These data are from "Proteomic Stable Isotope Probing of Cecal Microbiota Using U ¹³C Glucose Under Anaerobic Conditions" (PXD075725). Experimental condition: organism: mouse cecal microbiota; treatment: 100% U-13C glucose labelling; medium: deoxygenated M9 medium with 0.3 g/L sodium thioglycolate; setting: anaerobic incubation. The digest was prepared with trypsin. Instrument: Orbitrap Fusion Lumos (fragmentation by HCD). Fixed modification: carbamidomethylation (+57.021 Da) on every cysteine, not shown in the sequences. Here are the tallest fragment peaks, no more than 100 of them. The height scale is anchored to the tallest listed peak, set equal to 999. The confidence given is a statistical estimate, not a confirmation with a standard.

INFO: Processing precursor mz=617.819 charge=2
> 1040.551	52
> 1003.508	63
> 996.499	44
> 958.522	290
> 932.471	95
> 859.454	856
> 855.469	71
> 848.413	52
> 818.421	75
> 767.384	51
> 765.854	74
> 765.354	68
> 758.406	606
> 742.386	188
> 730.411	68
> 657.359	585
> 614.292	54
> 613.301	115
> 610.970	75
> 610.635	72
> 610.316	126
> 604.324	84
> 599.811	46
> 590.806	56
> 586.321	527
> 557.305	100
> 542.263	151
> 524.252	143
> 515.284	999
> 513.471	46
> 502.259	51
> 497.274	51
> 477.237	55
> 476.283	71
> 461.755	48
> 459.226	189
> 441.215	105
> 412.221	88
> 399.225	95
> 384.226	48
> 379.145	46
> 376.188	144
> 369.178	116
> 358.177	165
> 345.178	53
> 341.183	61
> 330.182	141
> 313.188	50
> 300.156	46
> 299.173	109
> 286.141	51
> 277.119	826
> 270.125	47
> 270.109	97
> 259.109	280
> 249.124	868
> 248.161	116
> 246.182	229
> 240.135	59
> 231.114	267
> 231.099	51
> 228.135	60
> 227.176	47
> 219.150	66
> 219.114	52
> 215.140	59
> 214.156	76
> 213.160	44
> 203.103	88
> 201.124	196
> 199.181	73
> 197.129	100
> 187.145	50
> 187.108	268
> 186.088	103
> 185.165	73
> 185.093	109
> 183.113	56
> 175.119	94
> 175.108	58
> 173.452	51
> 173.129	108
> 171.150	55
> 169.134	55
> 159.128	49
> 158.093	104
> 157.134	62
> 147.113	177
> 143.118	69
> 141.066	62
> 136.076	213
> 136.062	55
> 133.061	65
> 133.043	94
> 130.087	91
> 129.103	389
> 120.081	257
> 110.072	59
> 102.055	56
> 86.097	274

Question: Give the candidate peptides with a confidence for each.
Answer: EFVTTAAPGDVK, confident, 99%

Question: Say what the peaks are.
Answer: {"a1+": 102.055, "F immonium": 120.081, "y1-H2O+": 129.103, "y1-NH3+": 130.087, "y1+": 147.113, "internal VT-CO": 173.129, "internal TT-CO": 175.108, "internal VT-H2O": 183.113, "internal TT-H2O": 185.093, "internal VT": 201.124, "internal TT": 203.103, "internal AAP": 240.135, "y2+": 246.182, "a2+": 249.124, "b2-H2O+": 259.109, "internal PGD": 270.109, "b2+": 277.119, "internal TAAP": 341.183, "internal TTAA": 345.178, "b3-H2O+": 358.177, "internal PGDV": 369.178, "b3+": 376.188, "b4-H2O+": 459.226, "b4+": 477.237, "y5-H2O+": 497.274, "y5+": 515.284, "y6+": 586.321, "y7+": 657.359, "y8+": 758.406, "y9+": 859.454, "y10+": 958.522}

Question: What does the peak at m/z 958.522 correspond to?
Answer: The peak at m/z 958.522 belongs to y10+, i.e. the last 10 residues (VTTAAPGDVK), charge 1+.

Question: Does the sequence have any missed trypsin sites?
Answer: It has none.

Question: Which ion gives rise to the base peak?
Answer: Peak m/z 515.284 -> y5+: the last 5 residues (PGDVK), charge 1+.